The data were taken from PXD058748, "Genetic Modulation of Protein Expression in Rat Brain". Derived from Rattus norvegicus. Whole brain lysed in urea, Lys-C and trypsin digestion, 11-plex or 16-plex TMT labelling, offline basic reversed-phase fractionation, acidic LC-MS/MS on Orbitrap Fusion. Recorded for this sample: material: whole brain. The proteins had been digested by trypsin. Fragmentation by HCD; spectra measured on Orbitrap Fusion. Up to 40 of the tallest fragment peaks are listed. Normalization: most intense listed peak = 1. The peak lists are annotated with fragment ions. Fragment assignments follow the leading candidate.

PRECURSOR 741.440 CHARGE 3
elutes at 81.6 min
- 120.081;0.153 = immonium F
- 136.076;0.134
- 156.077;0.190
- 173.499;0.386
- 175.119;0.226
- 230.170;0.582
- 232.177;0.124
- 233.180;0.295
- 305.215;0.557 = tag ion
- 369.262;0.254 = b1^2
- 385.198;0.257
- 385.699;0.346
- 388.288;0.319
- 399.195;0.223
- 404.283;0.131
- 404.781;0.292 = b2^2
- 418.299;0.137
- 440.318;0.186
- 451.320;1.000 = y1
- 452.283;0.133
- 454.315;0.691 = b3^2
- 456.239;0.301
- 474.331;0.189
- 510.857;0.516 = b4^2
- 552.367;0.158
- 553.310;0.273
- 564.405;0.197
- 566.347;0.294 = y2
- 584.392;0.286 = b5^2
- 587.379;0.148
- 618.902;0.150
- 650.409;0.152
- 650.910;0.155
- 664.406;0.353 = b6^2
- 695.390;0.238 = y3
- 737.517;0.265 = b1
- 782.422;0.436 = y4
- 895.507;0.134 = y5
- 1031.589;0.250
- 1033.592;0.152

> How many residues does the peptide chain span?
11 amino acid residues.

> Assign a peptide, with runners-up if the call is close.
1. (+304.21)-K(+304.21)AVLFC(+57.02)LSEDK(+304.21) [99%]

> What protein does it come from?
Cofilin-1 (Cfl1, P45592), residues 34 to 44 (other genes whose proteins hold it: 1).